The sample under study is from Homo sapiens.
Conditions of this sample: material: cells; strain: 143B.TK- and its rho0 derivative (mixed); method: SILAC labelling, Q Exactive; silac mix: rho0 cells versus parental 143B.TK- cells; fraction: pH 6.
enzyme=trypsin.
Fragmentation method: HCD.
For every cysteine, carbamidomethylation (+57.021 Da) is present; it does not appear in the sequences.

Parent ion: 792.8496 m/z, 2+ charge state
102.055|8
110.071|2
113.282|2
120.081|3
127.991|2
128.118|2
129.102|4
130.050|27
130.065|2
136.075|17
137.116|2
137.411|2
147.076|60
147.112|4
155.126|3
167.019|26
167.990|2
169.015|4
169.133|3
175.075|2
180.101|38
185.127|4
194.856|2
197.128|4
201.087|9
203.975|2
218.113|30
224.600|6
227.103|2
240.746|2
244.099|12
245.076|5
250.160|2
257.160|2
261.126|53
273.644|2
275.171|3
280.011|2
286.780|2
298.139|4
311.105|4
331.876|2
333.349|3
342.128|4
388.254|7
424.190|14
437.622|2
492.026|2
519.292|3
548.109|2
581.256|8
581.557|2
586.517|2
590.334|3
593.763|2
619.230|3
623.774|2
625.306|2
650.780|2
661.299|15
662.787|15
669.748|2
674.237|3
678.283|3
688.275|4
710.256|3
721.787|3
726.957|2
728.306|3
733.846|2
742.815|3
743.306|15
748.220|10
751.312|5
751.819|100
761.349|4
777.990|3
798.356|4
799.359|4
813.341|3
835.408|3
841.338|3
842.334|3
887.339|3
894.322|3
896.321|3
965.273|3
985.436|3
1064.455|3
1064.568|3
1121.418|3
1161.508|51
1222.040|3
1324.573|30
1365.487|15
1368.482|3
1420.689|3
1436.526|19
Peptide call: LM[+15.9949]YPDDDEAMLQK (99%)
Modifications: oxidation on M2
Theoretical neutral mass: 1583.6847 Da
Error: -0.1 ppm
Cleavages seen: 8 of 12
Annotated peaks: immonium E = 102.055, y1-H2O = 129.102, immonium Y = 136.075, y1 = 147.112, b2-CH4SO = 197.128, y2-H2O = 257.160, b2 = 261.126, y2 = 275.171, y3 = 388.254, b3 = 424.190, y4 = 519.292, y10^2+ = 581.256, y5 = 590.334, y11^2+ = 662.787, y9 = 1064.455, y10 = 1161.508, y11 = 1324.573